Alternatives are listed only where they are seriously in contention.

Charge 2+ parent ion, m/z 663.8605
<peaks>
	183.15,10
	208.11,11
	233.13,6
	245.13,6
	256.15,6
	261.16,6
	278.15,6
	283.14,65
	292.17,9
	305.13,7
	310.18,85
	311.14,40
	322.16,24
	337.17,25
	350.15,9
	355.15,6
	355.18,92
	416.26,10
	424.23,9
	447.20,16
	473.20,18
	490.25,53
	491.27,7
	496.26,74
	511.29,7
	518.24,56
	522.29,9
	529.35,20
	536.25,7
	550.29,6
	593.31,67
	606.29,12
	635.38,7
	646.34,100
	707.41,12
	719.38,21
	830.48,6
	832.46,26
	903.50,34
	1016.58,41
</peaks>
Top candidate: YFLAILDNVMK
Estimated probability: 99%
PTMs: none | Precursor mass error: +0.8 ppm | Intensity explained: 25% | Bond coverage: 7 of 10 | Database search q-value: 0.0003 | From protein: Eukaryotic translation initiation factor 3 subunit I (TIF34, P40217) | Protein positions: 107-117 | Neutral mass: 1325.706 Da | Order taken from the database: Y1-F2, N8-V9, M10-K11
Annotated peaks:
<peaks>
	183.15,10 <unknown>
	208.11,11 <unknown>
	233.13,6 <unknown>
	245.13,6 <unknown>
	256.15,6 <unknown>
	261.16,6 <unknown>
	278.15,6 <y2>
	283.14,65 <a2>
	292.17,9 <unknown>
	305.13,7 <unknown>
	310.18,85 <unknown>
	311.14,40 <b2>
	322.16,24 <unknown>
	337.17,25 <unknown>
	350.15,9 <unknown>
	355.15,6 <unknown>
	355.18,92 <unknown>
	416.26,10 <unknown>
	424.23,9 <b3>
	447.20,16 <unknown>
	473.20,18 <unknown>
	490.25,53 <unknown>
	491.27,7 <y4>
	496.26,74 <unknown>
	511.29,7 <unknown>
	518.24,56 <unknown>
	522.29,9 <unknown>
	529.35,20 <unknown>
	536.25,7 <unknown>
	550.29,6 <unknown>
	593.31,67 <unknown>
	606.29,12 <y5>
	635.38,7 <unknown>
	646.34,100 <unknown>
	707.41,12 <unknown>
	719.38,21 <y6>
	830.48,6 <unknown>
	832.46,26 <y7>
	903.50,34 <y8>
	1016.58,41 <y9>
</peaks>

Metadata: Source species: Saccharomyces cerevisiae. The sample: material: affinity pull-down eluate. Enzyme used for proteolysis: trypsin. Acquisition was done on Orbitrap Fusion Lumos. Charge deconvolution was applied to those fragments whose charge was readable.